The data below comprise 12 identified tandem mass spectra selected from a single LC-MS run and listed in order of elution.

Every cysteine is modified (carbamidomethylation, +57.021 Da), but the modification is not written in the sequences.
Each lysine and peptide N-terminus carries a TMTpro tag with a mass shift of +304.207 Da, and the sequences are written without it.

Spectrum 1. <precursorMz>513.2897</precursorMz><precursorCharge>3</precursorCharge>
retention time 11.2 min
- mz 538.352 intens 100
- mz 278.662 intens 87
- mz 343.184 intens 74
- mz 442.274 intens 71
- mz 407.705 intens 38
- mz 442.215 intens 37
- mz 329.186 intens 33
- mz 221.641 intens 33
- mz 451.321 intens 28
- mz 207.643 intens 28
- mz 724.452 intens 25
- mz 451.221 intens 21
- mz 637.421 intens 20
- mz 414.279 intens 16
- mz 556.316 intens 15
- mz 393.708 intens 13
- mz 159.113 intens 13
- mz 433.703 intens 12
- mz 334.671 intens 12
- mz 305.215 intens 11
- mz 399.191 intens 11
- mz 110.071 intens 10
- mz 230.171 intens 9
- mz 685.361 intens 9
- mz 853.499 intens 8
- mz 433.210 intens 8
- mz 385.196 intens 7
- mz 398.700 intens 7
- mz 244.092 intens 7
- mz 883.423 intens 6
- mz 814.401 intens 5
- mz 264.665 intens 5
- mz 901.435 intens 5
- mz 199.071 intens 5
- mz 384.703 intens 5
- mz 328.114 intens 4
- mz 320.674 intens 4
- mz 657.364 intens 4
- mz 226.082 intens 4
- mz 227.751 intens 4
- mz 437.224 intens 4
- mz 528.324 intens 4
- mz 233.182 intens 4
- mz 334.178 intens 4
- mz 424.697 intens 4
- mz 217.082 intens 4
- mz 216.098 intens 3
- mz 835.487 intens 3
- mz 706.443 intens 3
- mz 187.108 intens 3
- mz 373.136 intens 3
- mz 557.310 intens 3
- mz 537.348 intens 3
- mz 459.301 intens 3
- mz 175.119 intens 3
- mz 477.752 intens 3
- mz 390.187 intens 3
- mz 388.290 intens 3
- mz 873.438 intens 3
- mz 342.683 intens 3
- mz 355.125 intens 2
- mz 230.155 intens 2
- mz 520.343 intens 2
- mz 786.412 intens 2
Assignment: HNEESVSK
Est. probability: 99%
Also possible: none
Fragment annotation: 451.321: y1+, 538.352: y2+, 637.421: y3+, 724.452: y4+, 853.499: y5+, 442.274: b1+, 221.641: b1++, 556.316: b2+, 278.662: b2++, 685.361: b3+, 343.184: b3++, 814.401: b4+, 407.705: b4++, 901.435: b5+, 451.221: b5++, 520.343: y2-H2O+, 706.443: y4-H2O+, 835.487: y5-H2O+, 334.178: b3-H2O++, 334.671: b3-NH3++, 398.700: b4-H2O++, 399.191: b4-NH3++, 883.423: b5-H2O+, 442.215: b5-H2O++, 414.279: a1+, 528.324: a2+, 657.364: a3+, 786.412: a4+, 873.438: a5+, 159.113: int(SV-CO), 187.108: int(SV), 199.071: int(ES-H2O), 216.098: int(NE-CO), 217.082: int(ES), 226.082: int(NE-H2O), 244.092: int(NE), 355.125: int(NEE-H2O), 373.136: int(NEE), 110.071: imm. H, 305.215: tag ion

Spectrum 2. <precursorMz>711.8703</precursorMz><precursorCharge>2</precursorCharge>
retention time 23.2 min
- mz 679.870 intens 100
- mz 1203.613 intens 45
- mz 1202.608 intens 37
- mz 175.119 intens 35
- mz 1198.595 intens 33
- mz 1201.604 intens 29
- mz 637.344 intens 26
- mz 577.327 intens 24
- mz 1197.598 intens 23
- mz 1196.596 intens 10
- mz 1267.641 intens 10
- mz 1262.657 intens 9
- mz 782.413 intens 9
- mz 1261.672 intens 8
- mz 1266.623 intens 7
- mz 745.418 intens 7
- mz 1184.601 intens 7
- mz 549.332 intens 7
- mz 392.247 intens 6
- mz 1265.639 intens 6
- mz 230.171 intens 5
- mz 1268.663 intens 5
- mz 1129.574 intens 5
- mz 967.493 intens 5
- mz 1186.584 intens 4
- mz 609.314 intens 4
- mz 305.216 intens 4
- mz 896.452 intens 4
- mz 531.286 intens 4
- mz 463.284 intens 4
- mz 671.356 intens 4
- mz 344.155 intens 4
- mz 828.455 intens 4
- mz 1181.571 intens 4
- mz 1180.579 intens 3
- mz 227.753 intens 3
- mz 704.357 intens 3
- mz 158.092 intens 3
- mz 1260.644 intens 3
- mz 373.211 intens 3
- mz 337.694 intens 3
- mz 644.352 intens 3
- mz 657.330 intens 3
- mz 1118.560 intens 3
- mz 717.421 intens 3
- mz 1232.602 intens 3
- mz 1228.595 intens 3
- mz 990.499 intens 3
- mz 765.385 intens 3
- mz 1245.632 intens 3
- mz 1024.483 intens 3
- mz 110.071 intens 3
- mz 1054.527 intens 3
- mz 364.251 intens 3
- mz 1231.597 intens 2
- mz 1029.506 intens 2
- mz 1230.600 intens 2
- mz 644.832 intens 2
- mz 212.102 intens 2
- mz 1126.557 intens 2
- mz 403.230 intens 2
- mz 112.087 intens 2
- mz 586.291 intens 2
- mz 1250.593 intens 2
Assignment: SANPAM[+15.9949]QLDR
Est. probability: 99%
Also possible: none
Fragment annotation: 175.119: y1+, 403.230: y3+, 531.286: y4+, 392.247: b1+, 463.284: b2+, 577.327: b3+, 745.418: b5+, 158.092: y1-NH3+, 782.413: y7-CH4SO+, 967.493: y9-CH4SO+, 828.455: b6-CH4SO+, 1230.600: b9-H2O+, 1231.597: b9-NH3+, 364.251: a1+, 549.332: a3+, 717.421: a5+, 679.870: precursor-CH4SO++, 112.087: imm. R-NH3, 305.216: tag ion, 1232.602: b9-NH3+ isotope

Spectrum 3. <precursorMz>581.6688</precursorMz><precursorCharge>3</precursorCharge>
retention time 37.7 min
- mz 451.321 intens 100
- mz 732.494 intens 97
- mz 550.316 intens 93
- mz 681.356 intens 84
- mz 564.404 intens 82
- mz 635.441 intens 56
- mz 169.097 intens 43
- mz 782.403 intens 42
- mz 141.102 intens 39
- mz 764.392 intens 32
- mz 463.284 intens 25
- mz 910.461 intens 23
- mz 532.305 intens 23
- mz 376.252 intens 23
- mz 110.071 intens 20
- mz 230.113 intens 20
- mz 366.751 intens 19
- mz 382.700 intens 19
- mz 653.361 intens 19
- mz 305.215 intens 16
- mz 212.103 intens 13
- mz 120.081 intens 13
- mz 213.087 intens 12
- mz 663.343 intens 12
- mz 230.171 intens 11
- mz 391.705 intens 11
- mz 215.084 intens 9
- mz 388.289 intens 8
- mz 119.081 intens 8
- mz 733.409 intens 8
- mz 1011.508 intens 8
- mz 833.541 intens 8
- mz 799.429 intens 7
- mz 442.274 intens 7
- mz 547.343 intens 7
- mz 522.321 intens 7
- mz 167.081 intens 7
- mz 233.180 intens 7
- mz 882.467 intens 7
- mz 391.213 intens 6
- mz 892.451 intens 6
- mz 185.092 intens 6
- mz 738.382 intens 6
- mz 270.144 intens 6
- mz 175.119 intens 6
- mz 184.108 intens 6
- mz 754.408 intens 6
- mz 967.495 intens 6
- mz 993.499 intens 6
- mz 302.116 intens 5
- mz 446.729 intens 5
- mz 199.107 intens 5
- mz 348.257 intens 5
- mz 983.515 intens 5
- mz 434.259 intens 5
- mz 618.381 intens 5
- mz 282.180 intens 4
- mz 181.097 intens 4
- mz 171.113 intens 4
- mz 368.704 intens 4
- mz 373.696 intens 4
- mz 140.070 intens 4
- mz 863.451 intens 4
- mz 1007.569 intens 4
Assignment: ASSMTQTPALK
Est. probability: 99%
Also possible: none
Fragment annotation: 451.321: y1+, 564.404: y2+, 635.441: y3+, 732.494: y4+, 366.751: y4++, 833.541: y5+, 376.252: b1+, 463.284: b2+, 550.316: b3+, 681.356: b4+, 782.403: b5+, 910.461: b6+, 1011.508: b7+, 532.305: b3-H2O+, 663.343: b4-H2O+, 764.392: b5-H2O+, 892.451: b6-H2O+, 993.499: b7-H2O+, 348.257: a1+, 522.321: a3+, 653.361: a4+, 754.408: a5+, 882.467: a6+, 983.515: a7+, 141.102: int(PA-CO), 169.097: int(PA), 171.113: int(TP-CO), 181.097: int(TP-H2O), 199.107: int(TP), 212.103: int(TQ-H2O), 230.113: int(TQ), 270.144: int(TPA), 282.180: int(PAL), 305.215: tag ion

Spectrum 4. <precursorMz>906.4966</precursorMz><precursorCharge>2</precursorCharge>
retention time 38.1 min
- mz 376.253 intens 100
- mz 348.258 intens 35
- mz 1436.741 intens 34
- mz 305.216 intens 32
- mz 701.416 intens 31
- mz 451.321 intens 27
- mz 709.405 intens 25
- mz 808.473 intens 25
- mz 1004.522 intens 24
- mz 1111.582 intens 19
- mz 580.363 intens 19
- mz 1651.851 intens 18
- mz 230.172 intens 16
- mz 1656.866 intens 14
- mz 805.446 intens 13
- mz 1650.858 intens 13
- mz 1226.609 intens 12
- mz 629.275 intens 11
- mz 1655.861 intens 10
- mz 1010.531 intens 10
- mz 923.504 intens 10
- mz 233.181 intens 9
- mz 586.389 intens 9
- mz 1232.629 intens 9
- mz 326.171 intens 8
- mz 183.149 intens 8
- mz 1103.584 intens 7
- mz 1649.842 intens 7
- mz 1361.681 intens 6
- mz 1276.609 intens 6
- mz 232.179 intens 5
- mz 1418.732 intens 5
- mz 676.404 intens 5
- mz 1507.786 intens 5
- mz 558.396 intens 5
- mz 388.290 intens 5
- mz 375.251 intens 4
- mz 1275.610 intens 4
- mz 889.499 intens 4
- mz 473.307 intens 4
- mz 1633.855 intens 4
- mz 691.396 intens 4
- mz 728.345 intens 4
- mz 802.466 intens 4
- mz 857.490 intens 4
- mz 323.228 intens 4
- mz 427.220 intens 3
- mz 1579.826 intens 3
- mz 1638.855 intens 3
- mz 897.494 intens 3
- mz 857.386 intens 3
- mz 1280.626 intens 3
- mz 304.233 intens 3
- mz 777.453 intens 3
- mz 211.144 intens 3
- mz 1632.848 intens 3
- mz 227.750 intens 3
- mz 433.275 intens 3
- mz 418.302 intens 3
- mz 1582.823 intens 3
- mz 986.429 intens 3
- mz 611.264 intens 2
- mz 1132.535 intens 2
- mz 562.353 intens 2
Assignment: APIDTSDVEEK
Est. probability: 99%
Also possible: none
Fragment annotation: 451.321: y1+, 580.363: y2+, 709.405: y3+, 808.473: y4+, 923.504: y5+, 1010.531: y6+, 1111.582: y7+, 1226.609: y8+, 1436.741: y10+, 376.253: b1+, 473.307: b2+, 586.389: b3+, 701.416: b4+, 802.466: b5+, 889.499: b6+, 1004.522: b7+, 1103.584: b8+, 1232.629: b9+, 1361.681: b10+, 562.353: y2-H2O+, 691.396: y3-H2O+, 1418.732: y10-H2O+, 348.258: a1+, 558.396: a3+, 897.494: precursor-H2O++, 183.149: int(PI-CO), 211.144: int(PI), 326.171: int(PID), 427.220: int(PIDT), 629.275: int(PIDTSD), 305.216: tag ion

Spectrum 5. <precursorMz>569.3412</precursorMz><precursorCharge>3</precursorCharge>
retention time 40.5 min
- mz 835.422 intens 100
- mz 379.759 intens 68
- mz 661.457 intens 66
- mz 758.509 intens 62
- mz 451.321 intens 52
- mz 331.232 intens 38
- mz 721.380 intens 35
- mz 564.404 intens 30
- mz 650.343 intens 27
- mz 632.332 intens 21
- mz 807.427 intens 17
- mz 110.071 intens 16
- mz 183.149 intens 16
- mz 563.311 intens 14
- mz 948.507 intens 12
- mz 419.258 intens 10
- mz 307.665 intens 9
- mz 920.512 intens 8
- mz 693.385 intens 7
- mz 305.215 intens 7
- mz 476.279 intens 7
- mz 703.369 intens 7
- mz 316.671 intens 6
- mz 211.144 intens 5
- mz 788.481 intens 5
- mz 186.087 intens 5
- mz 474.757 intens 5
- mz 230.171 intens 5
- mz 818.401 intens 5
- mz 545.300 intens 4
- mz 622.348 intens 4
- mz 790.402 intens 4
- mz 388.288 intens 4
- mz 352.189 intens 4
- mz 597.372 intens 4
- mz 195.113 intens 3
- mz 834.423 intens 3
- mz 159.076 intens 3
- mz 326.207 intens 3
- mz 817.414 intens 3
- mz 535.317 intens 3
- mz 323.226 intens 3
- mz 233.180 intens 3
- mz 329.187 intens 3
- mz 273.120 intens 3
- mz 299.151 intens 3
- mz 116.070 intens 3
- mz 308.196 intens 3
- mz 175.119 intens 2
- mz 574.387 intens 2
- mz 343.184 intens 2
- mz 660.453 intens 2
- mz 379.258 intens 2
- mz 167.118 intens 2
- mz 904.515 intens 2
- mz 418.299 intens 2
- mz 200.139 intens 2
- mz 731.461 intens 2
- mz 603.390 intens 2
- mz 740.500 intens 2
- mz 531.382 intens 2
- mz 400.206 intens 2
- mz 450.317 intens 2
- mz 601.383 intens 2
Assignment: NGSSANIPPLK
Est. probability: 99%
Also possible: none
Fragment annotation: 451.321: y1+, 564.404: y2+, 661.457: y3+, 331.232: y3++, 758.509: y4+, 379.759: y4++, 419.258: b1+, 476.279: b2+, 563.311: b3+, 650.343: b4+, 721.380: b5+, 835.422: b6+, 948.507: b7+, 740.500: y4-H2O+, 545.300: b3-H2O+, 632.332: b4-H2O+, 703.369: b5-H2O+, 817.414: b6-H2O+, 818.401: b6-NH3+, 535.317: a3+, 622.348: a4+, 693.385: a5+, 807.427: a6+, 920.512: a7+, 159.076: int(SA), 167.118: int(PP-CO), 183.149: int(IP-CO), 186.087: int(AN), 195.113: int(PP), 211.144: int(IP), 273.120: int(SAN), 308.196: int(IPP), 305.215: tag ion

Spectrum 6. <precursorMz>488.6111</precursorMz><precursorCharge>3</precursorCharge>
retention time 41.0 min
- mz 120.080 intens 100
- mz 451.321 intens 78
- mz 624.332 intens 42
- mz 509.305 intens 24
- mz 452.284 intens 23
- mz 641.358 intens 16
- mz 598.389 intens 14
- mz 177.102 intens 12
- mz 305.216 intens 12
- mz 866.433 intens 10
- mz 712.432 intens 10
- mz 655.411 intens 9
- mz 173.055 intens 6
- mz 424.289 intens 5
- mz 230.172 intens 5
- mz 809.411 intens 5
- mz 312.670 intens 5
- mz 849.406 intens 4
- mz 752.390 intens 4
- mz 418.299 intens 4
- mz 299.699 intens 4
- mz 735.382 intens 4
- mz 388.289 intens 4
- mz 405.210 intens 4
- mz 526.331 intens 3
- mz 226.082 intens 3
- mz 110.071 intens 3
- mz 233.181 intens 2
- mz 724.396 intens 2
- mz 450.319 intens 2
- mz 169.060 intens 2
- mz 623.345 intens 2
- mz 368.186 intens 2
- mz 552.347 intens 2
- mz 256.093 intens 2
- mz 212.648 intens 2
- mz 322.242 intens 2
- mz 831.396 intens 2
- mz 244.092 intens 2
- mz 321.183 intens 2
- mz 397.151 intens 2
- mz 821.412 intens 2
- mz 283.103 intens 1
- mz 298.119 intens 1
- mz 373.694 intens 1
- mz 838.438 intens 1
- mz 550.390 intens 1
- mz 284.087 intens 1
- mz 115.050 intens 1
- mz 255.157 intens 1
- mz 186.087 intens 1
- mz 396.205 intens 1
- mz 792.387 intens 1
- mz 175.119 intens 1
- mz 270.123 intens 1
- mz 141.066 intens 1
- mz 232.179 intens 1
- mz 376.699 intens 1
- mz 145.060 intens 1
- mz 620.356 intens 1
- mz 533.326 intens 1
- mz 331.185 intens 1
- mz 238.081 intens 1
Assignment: FGDQGGFK
Est. probability: 99%
Also possible: none
Fragment annotation: 451.321: y1+, 598.389: y2+, 299.699: y2++, 655.411: y3+, 712.432: y4+, 452.284: b1+, 509.305: b2+, 624.332: b3+, 752.390: b4+, 809.411: b5+, 866.433: b6+, 792.387: b5-NH3+, 849.406: b6-NH3+, 424.289: a1+, 724.396: a4+, 838.438: a6+, 115.050: int(GG), 145.060: int(GD-CO), 173.055: int(GD), 186.087: int(QG), 244.092: int(DQ), 120.080: imm. F, 305.216: tag ion

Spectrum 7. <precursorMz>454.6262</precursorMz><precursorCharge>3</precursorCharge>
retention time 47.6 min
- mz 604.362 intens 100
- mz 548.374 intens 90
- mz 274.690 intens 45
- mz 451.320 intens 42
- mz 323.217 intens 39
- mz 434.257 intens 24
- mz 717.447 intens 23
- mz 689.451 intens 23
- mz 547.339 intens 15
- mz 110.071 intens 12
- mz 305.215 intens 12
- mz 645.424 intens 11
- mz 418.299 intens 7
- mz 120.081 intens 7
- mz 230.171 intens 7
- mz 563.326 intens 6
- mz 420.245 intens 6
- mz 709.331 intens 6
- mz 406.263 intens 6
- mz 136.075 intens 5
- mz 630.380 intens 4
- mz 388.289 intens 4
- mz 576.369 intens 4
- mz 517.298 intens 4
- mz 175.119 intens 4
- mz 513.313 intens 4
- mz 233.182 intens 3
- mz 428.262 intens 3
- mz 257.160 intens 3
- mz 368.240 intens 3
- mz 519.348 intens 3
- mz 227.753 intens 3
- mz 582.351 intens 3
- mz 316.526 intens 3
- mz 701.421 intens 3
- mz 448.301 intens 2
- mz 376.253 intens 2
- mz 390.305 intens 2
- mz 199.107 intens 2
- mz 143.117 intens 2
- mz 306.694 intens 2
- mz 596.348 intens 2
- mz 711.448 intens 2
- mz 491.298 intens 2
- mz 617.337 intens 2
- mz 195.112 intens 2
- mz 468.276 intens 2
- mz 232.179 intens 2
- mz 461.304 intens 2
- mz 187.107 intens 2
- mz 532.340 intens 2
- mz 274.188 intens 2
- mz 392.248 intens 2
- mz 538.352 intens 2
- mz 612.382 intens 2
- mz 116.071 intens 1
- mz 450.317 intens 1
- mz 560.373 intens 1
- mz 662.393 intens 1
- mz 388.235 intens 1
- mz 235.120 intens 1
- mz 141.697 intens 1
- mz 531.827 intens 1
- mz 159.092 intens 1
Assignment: ELGLPPK
Est. probability: 95%
Also possible: none
Fragment annotation: 451.320: y1+, 548.374: y2+, 274.690: y2++, 645.424: y3+, 323.217: y3++, 434.257: b1+, 547.339: b2+, 604.362: b3+, 717.447: b4+, 406.263: a1+, 519.348: a2+, 576.369: a3+, 689.451: a4+, 195.112: int(PP), 305.215: tag ion

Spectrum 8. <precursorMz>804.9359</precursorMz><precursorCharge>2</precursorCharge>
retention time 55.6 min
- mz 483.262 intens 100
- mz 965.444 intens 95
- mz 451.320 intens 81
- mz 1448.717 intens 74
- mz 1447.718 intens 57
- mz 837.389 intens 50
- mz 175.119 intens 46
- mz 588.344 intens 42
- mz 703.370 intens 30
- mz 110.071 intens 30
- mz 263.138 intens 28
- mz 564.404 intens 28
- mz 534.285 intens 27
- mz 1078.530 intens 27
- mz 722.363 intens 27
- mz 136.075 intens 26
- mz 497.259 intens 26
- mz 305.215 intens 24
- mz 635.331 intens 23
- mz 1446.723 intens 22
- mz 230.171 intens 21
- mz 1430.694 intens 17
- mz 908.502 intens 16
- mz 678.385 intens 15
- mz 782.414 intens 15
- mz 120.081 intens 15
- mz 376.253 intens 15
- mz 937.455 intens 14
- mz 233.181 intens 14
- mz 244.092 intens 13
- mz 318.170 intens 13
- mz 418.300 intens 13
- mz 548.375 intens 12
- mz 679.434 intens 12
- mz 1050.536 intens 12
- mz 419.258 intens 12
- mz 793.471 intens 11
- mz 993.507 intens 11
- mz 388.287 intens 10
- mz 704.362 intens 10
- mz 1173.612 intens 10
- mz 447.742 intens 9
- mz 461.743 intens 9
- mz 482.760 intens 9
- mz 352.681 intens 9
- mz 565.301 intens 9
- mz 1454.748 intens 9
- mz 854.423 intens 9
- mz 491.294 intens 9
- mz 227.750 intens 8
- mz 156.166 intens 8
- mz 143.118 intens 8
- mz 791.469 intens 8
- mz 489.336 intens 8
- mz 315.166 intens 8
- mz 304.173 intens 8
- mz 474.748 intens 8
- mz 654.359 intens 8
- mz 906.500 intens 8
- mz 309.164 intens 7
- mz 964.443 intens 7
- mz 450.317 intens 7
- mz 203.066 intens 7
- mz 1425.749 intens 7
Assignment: MELIDDNTVVR
Est. probability: 90%
Also possible: none
Fragment annotation: 175.119: y1+, 588.344: y5+, 703.370: y6+, 1173.612: y10+, 565.301: b2+, 678.385: b3+, 791.469: b4+, 906.500: b5+, 305.215: tag ion

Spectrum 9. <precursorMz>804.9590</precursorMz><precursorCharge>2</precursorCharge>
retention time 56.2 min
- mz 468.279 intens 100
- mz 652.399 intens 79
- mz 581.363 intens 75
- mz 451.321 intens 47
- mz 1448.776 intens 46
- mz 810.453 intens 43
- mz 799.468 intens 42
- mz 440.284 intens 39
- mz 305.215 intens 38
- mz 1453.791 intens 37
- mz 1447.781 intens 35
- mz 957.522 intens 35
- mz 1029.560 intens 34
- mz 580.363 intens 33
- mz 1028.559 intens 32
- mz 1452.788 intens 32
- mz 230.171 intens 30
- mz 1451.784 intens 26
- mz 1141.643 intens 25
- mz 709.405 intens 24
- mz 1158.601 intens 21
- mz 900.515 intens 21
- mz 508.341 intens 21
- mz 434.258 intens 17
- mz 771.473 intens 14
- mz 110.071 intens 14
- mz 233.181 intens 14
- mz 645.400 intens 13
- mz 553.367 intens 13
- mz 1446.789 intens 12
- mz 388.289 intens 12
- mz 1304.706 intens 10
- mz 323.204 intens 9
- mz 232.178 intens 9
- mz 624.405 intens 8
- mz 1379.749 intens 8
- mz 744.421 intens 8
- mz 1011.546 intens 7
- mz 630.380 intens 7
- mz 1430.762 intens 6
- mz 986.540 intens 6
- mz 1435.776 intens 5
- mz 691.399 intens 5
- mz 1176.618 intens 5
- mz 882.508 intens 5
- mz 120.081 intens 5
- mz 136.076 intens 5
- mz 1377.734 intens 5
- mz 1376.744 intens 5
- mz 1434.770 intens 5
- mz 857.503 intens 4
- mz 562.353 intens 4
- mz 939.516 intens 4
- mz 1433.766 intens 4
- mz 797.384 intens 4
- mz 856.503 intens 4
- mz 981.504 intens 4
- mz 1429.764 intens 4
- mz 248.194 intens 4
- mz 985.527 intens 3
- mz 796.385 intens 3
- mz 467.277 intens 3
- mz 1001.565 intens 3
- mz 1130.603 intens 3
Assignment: YLAFTEEK
Est. probability: 99%
Also possible: none
Fragment annotation: 451.321: y1+, 580.363: y2+, 709.405: y3+, 810.453: y4+, 957.522: y5+, 1028.559: y6+, 1141.643: y7+, 468.279: b1+, 581.363: b2+, 652.399: b3+, 799.468: b4+, 900.515: b5+, 1029.560: b6+, 1158.601: b7+, 562.353: y2-H2O+, 691.399: y3-H2O+, 939.516: y5-H2O+, 882.508: b5-H2O+, 1011.546: b6-H2O+, 440.284: a1+, 553.367: a2+, 624.405: a3+, 771.473: a4+, 1001.565: a6+, 1130.603: a7+, 120.081: imm. F, 136.076: imm. Y, 305.215: tag ion

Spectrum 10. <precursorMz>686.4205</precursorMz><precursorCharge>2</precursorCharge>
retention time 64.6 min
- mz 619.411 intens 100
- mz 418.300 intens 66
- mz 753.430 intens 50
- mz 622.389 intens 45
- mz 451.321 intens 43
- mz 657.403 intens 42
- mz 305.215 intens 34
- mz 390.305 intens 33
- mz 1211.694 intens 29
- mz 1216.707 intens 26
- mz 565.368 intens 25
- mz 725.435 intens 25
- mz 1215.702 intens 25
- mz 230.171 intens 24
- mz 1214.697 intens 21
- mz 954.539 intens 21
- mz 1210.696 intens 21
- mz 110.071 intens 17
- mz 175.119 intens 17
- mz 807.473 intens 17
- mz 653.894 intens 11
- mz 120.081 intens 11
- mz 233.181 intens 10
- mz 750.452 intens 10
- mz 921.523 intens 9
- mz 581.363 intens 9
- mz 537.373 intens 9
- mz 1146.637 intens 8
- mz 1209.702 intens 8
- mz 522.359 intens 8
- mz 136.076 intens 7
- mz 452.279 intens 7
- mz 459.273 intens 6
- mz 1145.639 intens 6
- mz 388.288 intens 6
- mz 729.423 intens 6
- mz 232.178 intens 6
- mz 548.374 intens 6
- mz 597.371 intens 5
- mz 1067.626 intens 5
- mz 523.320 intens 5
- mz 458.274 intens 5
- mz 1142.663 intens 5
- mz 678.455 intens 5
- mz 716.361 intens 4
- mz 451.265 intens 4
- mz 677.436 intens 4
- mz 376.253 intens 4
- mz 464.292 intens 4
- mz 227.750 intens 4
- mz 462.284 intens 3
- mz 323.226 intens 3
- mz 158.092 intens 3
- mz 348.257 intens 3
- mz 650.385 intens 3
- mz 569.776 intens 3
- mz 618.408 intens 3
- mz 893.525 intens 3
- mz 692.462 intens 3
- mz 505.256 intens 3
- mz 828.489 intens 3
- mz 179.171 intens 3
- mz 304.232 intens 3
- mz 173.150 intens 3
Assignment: LFGMPAK
Est. probability: 99%
Also possible: none
Fragment annotation: 451.321: y1+, 522.359: y2+, 619.411: y3+, 750.452: y4+, 807.473: y5+, 954.539: y6+, 418.300: b1+, 565.368: b2+, 622.389: b3+, 753.430: b4+, 921.523: b6+, 390.305: a1+, 537.373: a2+, 725.435: a4+, 893.525: a6+, 120.081: imm. F, 305.215: tag ion

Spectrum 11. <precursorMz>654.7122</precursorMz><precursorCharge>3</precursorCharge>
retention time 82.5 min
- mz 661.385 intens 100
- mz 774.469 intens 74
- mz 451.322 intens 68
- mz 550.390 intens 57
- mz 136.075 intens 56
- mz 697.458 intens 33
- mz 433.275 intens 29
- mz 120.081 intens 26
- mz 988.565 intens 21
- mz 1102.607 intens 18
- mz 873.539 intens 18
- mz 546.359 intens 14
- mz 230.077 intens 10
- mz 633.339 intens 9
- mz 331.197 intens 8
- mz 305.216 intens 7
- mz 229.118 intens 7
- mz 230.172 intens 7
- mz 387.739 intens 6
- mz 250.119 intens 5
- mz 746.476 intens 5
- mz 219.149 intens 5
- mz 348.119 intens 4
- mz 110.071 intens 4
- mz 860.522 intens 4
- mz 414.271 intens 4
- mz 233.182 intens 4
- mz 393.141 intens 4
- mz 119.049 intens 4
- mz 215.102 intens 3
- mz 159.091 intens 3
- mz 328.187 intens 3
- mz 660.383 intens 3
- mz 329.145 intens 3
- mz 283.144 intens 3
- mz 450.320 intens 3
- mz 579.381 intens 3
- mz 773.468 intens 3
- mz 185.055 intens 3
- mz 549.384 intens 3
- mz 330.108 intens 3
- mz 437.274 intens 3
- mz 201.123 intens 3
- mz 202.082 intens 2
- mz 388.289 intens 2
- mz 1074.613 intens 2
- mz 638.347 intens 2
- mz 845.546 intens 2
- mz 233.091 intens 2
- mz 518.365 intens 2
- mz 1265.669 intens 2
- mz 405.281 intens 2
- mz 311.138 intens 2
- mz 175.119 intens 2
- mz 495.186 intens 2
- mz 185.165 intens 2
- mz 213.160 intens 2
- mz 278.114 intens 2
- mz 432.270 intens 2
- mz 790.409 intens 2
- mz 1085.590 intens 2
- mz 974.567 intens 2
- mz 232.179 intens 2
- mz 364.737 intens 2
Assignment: QIDLVDNYFVK
Est. probability: 99%
Also possible: none
Fragment annotation: 451.322: y1+, 550.390: y2+, 697.458: y3+, 860.522: y4+, 974.567: y5+, 433.275: b1+, 546.359: b2+, 661.385: b3+, 774.469: b4+, 873.539: b5+, 988.565: b6+, 1102.607: b7+, 1265.669: b8+, 1085.590: b7-NH3+, 405.281: a1+, 518.365: a2+, 746.476: a4+, 845.546: a5+, 1074.613: a7+, 185.165: int(LV-CO), 201.123: int(ID-CO), 202.082: int(DN-CO), 213.160: int(LV), 215.102: int(VD), 229.118: int(ID), 230.077: int(DN), 250.119: int(NY-CO), 278.114: int(NY), 283.144: int(YF-CO), 311.138: int(YF), 328.187: int(DLV), 329.145: int(VDN), 393.141: int(DNY), 120.081: imm. F, 136.075: imm. Y, 305.216: tag ion

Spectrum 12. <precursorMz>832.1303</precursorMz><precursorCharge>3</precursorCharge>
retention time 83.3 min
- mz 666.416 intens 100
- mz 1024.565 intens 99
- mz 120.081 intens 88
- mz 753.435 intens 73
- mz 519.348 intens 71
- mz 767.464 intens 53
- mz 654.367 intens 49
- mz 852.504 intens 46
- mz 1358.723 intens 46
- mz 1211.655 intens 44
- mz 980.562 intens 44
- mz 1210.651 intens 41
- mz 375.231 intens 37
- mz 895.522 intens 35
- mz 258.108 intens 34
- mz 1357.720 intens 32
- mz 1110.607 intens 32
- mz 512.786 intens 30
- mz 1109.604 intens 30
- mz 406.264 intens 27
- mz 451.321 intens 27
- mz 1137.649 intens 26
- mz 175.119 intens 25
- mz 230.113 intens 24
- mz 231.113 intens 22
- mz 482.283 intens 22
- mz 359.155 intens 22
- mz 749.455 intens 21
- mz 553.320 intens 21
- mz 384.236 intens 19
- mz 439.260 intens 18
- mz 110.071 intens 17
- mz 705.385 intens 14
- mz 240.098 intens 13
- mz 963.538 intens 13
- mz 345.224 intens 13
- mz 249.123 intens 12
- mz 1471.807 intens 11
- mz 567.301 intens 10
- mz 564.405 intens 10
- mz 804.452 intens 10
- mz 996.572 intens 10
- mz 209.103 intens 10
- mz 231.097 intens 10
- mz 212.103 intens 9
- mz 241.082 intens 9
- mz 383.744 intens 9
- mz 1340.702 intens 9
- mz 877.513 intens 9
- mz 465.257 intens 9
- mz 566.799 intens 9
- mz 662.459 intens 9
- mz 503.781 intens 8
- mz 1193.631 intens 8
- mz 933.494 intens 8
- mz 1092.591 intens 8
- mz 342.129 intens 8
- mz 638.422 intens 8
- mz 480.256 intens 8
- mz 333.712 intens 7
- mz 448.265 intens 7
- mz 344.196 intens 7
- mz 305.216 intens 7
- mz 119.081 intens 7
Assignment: TIFTQEIFTEQVVTAHAVR
Est. probability: 99%
Also possible: none
Fragment annotation: 175.119: y1+, 345.224: y3+, 482.283: y4+, 553.320: y5+, 654.367: y6+, 753.435: y7+, 852.504: y8+, 980.562: y9+, 1109.604: y10+, 1210.651: y11+, 1357.720: y12+, 406.264: b1+, 519.348: b2+, 666.416: b3+, 767.464: b4+, 895.522: b5+, 1024.565: b6+, 1137.649: b7+, 465.257: y4-NH3+, 963.538: y9-NH3+, 1193.631: y11-NH3+, 1340.702: y12-NH3+, 749.455: b4-H2O+, 877.513: b5-H2O+, 638.422: a3+, 996.572: a6+, 209.103: int(AH), 212.103: int(TQ-H2O), 230.113: int(TQ), 231.097: int(TE), 231.113: int(FT-H2O), 240.098: int(QE-H2O), 249.123: int(FT), 258.108: int(QE), 359.155: int(TQE), 110.071: imm. H, 120.081: imm. F, 305.216: tag ion, 1110.607: y10+ isotope, 1211.655: y11+ isotope, 1358.723: y12+ isotope

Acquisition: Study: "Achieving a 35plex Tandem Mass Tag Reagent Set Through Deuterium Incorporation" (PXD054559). The material is from Homo sapiens. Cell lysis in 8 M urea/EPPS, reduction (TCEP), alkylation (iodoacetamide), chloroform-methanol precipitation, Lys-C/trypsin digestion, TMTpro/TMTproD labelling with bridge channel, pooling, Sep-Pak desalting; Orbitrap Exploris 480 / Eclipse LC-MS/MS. Sample details: material: cells. Proteins were cut into peptides with trypsin. The fragments were produced by HCD.